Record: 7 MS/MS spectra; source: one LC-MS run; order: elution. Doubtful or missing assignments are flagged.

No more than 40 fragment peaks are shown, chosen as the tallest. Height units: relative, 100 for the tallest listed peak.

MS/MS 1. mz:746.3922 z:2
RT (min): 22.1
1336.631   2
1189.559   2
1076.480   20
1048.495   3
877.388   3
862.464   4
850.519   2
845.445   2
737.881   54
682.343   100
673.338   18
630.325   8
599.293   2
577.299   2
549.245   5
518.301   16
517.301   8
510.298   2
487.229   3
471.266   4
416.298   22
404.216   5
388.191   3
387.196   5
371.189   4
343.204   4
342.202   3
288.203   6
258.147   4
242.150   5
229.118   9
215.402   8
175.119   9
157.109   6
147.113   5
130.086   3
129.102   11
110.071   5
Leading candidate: RLSSGEDTTELRK
How sure: high, 90%
Mods: none | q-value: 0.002 | Protein match: RNA-binding protein 27 (Rbm27, Q5SFM8)
Assignments: 129.10: y1-H2O | 130.09: y1-NH3 | 147.11: y1 | 416.30: y3 | 630.33: b6 | 673.34: b12++ | 737.88: prec-NH3++ | 845.45: y7-NH3 | 862.46: y7 | 1048.50: a10 | 1076.48: b10 | 1189.56: b11

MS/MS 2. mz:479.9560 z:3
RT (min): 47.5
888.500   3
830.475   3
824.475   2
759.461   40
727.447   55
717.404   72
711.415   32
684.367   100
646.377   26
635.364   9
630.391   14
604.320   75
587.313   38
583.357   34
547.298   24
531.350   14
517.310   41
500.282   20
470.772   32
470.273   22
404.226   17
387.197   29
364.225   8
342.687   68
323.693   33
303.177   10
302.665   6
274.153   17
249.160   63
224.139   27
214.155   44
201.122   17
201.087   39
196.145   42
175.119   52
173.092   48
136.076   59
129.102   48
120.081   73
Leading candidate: LREALQPLLTQR
How sure: very high, 99%
Mods: none | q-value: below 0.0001 | Protein match: Dedicator of cytokinesis protein 6 (Dock6, Q8VDR9)
Assignments: 175.12: y1 | 303.18: y2 | 364.23: y6++ | 387.20: y3-NH3 | 404.23: y3 | 470.27: b4 | 500.28: y4-NH3 | 517.31: y4 | 583.36: b5 | 630.39: y5 | 711.42: b6 | 727.45: y6

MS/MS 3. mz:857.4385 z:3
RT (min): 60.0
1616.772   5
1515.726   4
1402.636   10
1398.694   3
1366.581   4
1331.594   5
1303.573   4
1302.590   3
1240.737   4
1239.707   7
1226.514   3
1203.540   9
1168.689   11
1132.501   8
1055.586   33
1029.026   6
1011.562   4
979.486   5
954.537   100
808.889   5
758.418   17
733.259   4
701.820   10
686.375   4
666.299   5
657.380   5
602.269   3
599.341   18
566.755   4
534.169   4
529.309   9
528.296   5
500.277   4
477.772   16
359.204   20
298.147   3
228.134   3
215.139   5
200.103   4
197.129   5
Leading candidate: KEELVSSEDDAQALTPVTQGLPSR
How sure: very high, 99%
Mods: none | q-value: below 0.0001 | Protein match: E3 ubiquitin-protein ligase BRE1B (Rnf40, Q3U319)
Assignments: 197.13: int(PV) | 200.10: int(AQ) | 215.14: int(LT) | 228.13: y4-NH3++ | 359.20: y3 | 477.77: y9++ | 500.28: b4 | 528.30: y10++ | 529.31: y5 | 566.76: b10++ | 599.34: b5 | 602.27: b11++ | 666.30: b12++ | 686.38: b6 | 701.82: b13++ | 758.42: y7 | 808.89: b15++ | 954.54: y9 | 1055.59: y10 | 1132.50: b10 | 1203.54: b11 | 1239.71: y12 | 1331.59: b12 | 1402.64: b13 | 1515.73: b14 | 1616.77: b15

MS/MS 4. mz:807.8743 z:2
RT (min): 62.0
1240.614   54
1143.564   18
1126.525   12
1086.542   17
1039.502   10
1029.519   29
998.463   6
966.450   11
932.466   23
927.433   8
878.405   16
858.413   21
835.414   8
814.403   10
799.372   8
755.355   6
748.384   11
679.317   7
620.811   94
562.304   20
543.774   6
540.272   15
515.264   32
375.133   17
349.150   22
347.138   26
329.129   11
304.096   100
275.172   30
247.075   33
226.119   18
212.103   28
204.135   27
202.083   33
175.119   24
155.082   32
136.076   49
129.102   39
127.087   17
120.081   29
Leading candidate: MDGAPGGPPSWGMVAGK
How sure: very high, 99%
Mods: none | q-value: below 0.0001 | Protein match: Protein Shroom3 (Shroom3, Q9QXN0)
Assignments: 127.09: int(PG-CO) | 129.10: y1-H2O | 155.08: int(PG) | 204.14: y2 | 212.10: int(PGG) | 226.12: int(GAP) | 247.08: b2 | 275.17: y3 | 304.10: b3 | 347.14: a4 | 375.13: b4 | 515.26: y10++ | 543.77: y11++ | 562.30: y6 | 620.81: y13++ | 748.38: y7 | 835.41: y8 | 932.47: y9 | 1029.52: y10 | 1086.54: y11 | 1143.56: y12 | 1240.61: y13

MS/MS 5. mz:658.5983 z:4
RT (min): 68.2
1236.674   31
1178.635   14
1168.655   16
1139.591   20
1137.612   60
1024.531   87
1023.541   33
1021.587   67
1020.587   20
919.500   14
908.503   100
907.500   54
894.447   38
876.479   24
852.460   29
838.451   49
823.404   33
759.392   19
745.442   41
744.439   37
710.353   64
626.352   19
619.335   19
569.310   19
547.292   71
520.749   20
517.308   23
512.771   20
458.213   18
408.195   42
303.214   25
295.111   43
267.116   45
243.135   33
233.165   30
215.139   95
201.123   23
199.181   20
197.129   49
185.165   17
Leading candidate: ELISGHGFAQNQLVIWKYPTMAK
How sure: high, 90%
Mods: none | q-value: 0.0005 | Protein match: Cell division cycle protein 20 homolog (Cdc20, Q9JJ66)
Assignments: 201.12: y2-NH3 | 215.14: a2 | 243.14: b2 | 512.77: y8++ | 547.29: y5 | 569.31: y9++ | 710.35: y6 | 759.39: y20+++ | 823.40: b8-H2O | 838.45: y7 | 894.45: b9-H2O | 1024.53: y8 | 1137.61: y9 | 1236.67: y10
Another precursor seems to contribute: M[Oxidation]FLYNLTLQR (2+), giving 295.11: b2 | 408.20: b3 | 517.31: y4 | 744.44: y6 | 907.50: y7 | 1020.59: y8

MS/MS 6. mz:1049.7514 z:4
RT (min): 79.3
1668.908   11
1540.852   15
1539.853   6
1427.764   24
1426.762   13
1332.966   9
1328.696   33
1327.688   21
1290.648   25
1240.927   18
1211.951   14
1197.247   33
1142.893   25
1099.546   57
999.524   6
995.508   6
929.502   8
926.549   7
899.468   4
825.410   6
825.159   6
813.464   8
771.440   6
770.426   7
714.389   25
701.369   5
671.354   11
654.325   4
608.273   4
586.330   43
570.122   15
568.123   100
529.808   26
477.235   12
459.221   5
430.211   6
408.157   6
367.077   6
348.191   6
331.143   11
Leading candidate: SIFEMYEPSELESSHLTDQDNEIRATDLPERFQLR
How sure: low, 60%
Competing matches: another sequence or form - low, 40%
Assignments: 348.19: b3 | 408.16: int(FEM) | 459.22: b4-H2O | 477.24: b4 | 529.81: y8++ | 608.27: b5 | 929.50: y15++ | 1099.55: y28+++ | 1327.69: y22++ | 1328.70: y11-NH3

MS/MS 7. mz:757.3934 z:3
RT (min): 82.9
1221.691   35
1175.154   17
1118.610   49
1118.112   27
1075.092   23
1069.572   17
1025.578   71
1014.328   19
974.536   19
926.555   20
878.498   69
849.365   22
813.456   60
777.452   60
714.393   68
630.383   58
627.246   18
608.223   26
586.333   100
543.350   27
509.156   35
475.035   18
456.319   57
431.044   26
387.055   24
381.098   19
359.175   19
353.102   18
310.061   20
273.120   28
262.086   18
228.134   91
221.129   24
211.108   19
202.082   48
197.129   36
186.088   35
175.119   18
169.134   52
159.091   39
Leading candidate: VQMTSLGSTGSPVFTFSSPIVK
How sure: high, 90%
Mods: none | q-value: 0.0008 | Protein match: Nuclear pore complex protein Nup153 (Nup153, E9Q3G8)
Assignments: 211.11: b2-NH3 | 228.13: b2 | 359.18: b3 | 456.32: y4 | 543.35: y5 | 630.38: y6 | 777.45: y7 | 878.50: y8 | 1221.69: y11

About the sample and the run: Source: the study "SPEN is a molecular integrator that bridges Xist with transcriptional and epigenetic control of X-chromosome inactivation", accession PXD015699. The sample was obtained from Mus musculus. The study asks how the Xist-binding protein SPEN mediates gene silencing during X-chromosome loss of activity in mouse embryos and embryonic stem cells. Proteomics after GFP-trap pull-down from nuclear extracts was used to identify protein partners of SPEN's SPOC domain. Conditions of this sample: material: nuclear extract; extract: GFP-trap immunoprecipitate. Proteolytic enzyme: trypsin. The instrument in this experiment was Q Exactive HF-X; ions were fragmented by HCD.